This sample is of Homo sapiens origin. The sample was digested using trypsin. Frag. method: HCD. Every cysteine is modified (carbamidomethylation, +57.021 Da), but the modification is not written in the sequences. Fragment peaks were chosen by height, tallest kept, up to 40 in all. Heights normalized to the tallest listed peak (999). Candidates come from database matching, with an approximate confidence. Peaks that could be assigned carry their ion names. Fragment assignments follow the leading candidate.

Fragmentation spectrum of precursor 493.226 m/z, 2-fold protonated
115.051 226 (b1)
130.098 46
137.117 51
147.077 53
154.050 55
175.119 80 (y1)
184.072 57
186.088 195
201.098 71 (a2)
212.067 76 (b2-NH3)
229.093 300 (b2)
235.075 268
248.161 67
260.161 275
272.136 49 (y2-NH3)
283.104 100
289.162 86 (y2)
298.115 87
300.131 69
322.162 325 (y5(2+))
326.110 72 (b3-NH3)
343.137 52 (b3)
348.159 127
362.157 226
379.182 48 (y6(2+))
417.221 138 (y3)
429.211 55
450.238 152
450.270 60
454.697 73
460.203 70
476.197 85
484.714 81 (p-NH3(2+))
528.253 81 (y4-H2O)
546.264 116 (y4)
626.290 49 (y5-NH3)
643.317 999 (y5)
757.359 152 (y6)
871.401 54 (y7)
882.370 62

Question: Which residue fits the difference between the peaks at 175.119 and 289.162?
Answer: The spacing comes out at 114.043. That corresponds to asparagine (N), residue mass 114.043.

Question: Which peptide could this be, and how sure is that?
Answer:
1. (carb)-ANNPEQNR 0.99

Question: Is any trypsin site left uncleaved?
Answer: No.